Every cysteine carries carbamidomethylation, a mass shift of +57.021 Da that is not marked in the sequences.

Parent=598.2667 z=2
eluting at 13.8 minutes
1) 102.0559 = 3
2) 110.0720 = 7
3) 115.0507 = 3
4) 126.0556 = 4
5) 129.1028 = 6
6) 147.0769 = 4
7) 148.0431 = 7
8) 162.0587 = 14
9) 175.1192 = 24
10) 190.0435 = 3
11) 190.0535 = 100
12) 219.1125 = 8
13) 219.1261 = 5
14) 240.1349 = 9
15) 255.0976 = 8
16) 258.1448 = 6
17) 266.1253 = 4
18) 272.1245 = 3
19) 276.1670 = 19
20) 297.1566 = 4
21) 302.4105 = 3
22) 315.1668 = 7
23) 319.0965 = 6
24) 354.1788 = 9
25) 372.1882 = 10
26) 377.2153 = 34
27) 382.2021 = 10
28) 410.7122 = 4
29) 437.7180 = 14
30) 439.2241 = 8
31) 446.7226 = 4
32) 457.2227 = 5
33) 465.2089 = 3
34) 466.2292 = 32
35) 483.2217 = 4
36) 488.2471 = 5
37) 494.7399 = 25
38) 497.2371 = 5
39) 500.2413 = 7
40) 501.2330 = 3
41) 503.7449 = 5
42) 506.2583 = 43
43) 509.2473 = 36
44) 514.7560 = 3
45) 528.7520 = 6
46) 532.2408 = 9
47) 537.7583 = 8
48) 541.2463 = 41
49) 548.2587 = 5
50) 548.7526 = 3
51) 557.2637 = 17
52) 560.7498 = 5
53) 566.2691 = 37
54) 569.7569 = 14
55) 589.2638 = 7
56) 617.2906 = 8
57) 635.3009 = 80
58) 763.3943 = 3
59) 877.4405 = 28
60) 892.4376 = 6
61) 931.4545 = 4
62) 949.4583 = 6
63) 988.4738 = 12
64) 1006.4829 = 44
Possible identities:
1. [+42.0106]-M[+15.9949]EK[+114.0429]EETTR - 0.99
PTMs: acetylation on the N-terminus, oxidation on M1 and a diglycine remnant of ubiquitin on K3
Calculated mass: 1194.5187 Da
Error: +0.2 ppm
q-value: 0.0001
Taxon: Homo sapiens
Measured neutral mass: 1194.519 Da
Peak identities:
mz,ion
175.1192,y1
276.1670,y2
377.2153,y3
506.2583,y4
635.3009,y5
877.4405,y6
439.2241,y6^2
1006.4829,y7
503.7449,y7^2
190.0535,b1
319.0965,b2
488.2471,y4-H2O
617.2906,y5-H2O
988.4738,y7-H2O
494.7399,y7-H2O^2
255.0976,b2-CH4SO
497.2371,b3-CH4SO
162.0587,a1
566.2691,p-CH4SO^2
589.2638,p-H2O^2
354.1788,int EK[+114.0429]-H2O
372.1882,int EK[+114.0429]
483.2217,int EK[+114.0429]E-H2O
501.2330,int EK[+114.0429]E
102.0559,immonium E

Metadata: The sample comes from Homo sapiens. Proteins were proteolysed with trypsin. The measurements used Q Exactive as the mass spectrometer and HCD for fragmentation.